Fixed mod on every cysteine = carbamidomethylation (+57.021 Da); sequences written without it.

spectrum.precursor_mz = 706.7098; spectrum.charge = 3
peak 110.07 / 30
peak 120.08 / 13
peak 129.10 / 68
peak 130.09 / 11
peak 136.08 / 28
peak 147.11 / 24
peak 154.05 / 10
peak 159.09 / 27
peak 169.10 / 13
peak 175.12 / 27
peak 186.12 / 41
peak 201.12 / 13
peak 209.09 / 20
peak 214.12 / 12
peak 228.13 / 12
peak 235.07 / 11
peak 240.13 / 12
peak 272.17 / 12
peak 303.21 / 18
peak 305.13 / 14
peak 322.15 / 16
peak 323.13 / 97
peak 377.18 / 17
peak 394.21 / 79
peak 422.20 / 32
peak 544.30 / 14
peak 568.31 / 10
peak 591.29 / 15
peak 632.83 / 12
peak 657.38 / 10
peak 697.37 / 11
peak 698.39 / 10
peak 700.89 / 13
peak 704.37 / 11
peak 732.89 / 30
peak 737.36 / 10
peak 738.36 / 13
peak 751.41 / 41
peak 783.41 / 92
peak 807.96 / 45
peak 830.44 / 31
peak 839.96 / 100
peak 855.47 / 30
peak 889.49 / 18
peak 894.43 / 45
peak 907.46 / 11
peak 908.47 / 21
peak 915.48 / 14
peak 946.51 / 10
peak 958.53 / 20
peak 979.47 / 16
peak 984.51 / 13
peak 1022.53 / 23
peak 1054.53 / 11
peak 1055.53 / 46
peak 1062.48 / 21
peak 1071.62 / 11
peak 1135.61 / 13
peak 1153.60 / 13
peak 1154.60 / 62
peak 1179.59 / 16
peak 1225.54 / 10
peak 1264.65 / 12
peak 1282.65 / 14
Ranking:
#1 EPNVITSLELKSEVM(ox)EKR (prob. 99%)
Modified residues: oxidation on M15
Formula: C90H156N24O32S
Precursor mass error: +1.8 ppm
Share of listed intensity explained: 46%
Assigned peaks: [(839.96, "y(14)^2"), (323.13, "b(3)-18"), (783.41, "y(13)^2"), (894.43, "y(7)"), (807.96, "y(14)-64^2"), (751.41, "y(13)-64^2"), (422.20, "b(4)-18"), (830.44, "y(7)-64"), (732.89, "y(12)^2"), (175.12, "y(1)"), (1022.53, "y(8)"), (958.53, "y(8)-64"), (209.09, "b(2)-18"), (303.21, "y(2)"), (889.49, "y(15)^2"), (700.89, "y(12)-64^2"), (1135.61, "y(9)"), (632.83, "y(10)^2"), (1264.65, "y(10)"), (1071.62, "y(9)-64"), (946.51, "y(16)^2"), (568.31, "y(9)^2")]
Another precursor seems to contribute: KQVFGITFEQGR/2 at m/z 705.38, with y(6) 737.36, y(8) 907.46, y(9) 1054.53, y(10) 1153.60

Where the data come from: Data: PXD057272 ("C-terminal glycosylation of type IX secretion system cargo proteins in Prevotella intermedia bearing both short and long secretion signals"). The sample under study is from Prevotella intermedia ATCC 25611 = DSM 20706. Anaerobic culture 24 h; membrane, vesicle and culture fluid fractions; partial TFMS deglycosylation; SDS-PAGE into 12 gel segments, in-gel trypsin digestion; nanoLC-MS/MS on Orbitrap Fusion Lumos with FAIMS (-25/-45 V), HCD and targeted CID. Sample conditions: strain: ATCC 25611; medium: brain-heart infusion and tryptic soy broth with hemin, vitamin K and cysteine; time: 24 h growth. Proteolytic enzyme: trypsin. Instrument used: Orbitrap Fusion Lumos.